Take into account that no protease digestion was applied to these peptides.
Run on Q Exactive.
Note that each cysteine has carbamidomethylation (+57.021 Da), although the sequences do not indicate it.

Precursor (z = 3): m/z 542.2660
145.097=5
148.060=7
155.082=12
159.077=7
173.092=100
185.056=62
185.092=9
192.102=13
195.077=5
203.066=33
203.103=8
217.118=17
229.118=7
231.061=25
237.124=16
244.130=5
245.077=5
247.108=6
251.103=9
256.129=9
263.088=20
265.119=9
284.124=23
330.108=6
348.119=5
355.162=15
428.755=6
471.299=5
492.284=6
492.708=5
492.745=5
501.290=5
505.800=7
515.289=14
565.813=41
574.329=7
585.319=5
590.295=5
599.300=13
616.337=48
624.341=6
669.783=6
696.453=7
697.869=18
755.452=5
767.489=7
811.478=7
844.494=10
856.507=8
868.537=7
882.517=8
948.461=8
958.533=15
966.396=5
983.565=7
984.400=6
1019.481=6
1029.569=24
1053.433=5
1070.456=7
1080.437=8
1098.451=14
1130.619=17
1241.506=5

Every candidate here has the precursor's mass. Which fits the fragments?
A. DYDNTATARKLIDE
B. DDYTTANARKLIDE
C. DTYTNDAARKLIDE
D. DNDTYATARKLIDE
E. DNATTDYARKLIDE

Final answer: B, DDYTTANARKLIDE. Looking at matched b and y ions, we get 4 for A, 11 for B, 3 for C, 3 for D and 3 for E.

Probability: 99%
Assigned peaks: 148.060 [y1] | 203.066 [a2] | 231.061 [b2] | 245.077 [y2-H2O] | 263.088 [y2] | 515.289 [y9^2] | 565.813 [y10^2] | 616.337 [y11^2] | 697.869 [y12^2] | 844.494 [y7] | 958.533 [y8] | 1029.569 [y9] | 1130.619 [y10]